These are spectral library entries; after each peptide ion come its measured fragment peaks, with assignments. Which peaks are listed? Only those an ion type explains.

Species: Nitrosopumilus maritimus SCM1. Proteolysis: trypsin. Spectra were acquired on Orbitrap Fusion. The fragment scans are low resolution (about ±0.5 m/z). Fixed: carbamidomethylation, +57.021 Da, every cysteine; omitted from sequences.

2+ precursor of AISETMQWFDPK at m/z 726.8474
1) [129.1, 100] y1-H2O
2) [147.1, 121] y1
3) [157.1, 999] a2
4) [185.1, 362] b2
5) [226.1, 127] y2-H2O
6) [244.2, 952] y2 or a3
7) [272.1, 123] b3
8) [359.3, 219] y3
9) [506.3, 159] y4
10) [692.4, 256] y5
11) [693.4, 91] y5 isotope
12) [820.4, 212] y6
13) [821.5, 85] y6 isotope
14) [951.5, 310] y7
15) [952.5, 132] y7 isotope
16) [1052.6, 382] y8
17) [1053.5, 188] y8 isotope
18) [1181.6, 142] y9
19) [1268.6, 678] y10
20) [1269.6, 423] y10 isotope
Match probability: 0.99

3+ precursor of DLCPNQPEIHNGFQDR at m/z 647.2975
1) [175.1, 129] y1
2) [201.1, 724] a2
3) [212.1, 285] b2-NH3
4) [229.1, 326] b2
5) [389.2, 349] b3
6) [437.2, 142] y7++
7) [518.3, 114] y13+++
8) [565.3, 133] y4
9) [571.6, 230] y14+++
10) [606.8, 533] y10++
11) [622.3, 194] y5
12) [661.8, 201] y11-H2O++
13) [727.9, 119] y12++
14) [728.4, 129] b6
15) [736.4, 345] y6
16) [776.4, 999] y13++
17) [856.4, 198] y14++ or y7-NH3
18) [873.5, 393] y7
19) [874.4, 152] y7 isotope
20) [986.6, 126] y8
21) [1212.7, 814] y10
22) [1213.6, 567] y10 isotope
Match probability: 0.99

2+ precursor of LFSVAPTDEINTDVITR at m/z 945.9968
1) [233.2, 92] a2
2) [258.1, 64] y2-H2O
3) [261.1, 107] b2
4) [330.2, 151] b3-H2O
5) [348.2, 124] b3
6) [371.2, 41] y3-H2O
7) [389.3, 47] y3
8) [419.2, 79] a4
9) [429.3, 87] b4-H2O
10) [488.3, 76] y4
11) [490.4, 84] a5
12) [500.3, 73] b5-H2O
13) [518.4, 44] b5
14) [687.4, 164] y6-NH3 or y12++
15) [704.4, 45] y6
16) [722.9, 90] y13++
17) [818.5, 124] y7
18) [819.5, 55] y7 isotope
19) [931.6, 69] y8
20) [1060.7, 83] y9
21) [1175.6, 68] y10
22) [1176.7, 52] y10 isotope
23) [1276.7, 77] y11
24) [1277.7, 41] y11 isotope
25) [1373.8, 999] y12
26) [1444.8, 258] y13
27) [1445.8, 270] y13 isotope
Match probability: 0.99

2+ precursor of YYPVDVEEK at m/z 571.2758
1) [129.2, 243] y1-H2O
2) [147.1, 183] y1
3) [276.2, 65] y2
4) [299.2, 828] a2
5) [327.1, 139] b2
6) [408.2, 669] y7++
7) [504.3, 144] y4
8) [619.3, 268] y5
9) [718.4, 159] y6
10) [815.4, 999] y7
11) [816.4, 490] y7 isotope
Match probability: 0.99

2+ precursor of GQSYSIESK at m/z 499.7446
1) [129.1, 331] y1-H2O
2) [136.1, 177] imm Y
3) [147.1, 99] y1
4) [169.1, 540] b2-NH3
5) [186.1, 582] b2
6) [234.2, 497] y2
7) [255.2, 90] b3-H2O
8) [256.1, 100] b3-NH3
9) [273.1, 98] b3
10) [345.2, 237] y3-H2O
11) [363.2, 221] y3
12) [398.3, 71] y7-H2O++
13) [476.3, 160] y4
14) [490.8, 77] precursor-H2O++
15) [563.3, 521] y5
16) [564.3, 127] y5 isotope
17) [726.5, 359] y6
18) [727.4, 171] y6 isotope
19) [795.4, 74] y7-H2O
20) [813.4, 999] y7
21) [814.5, 581] y7 isotope
Match probability: 0.99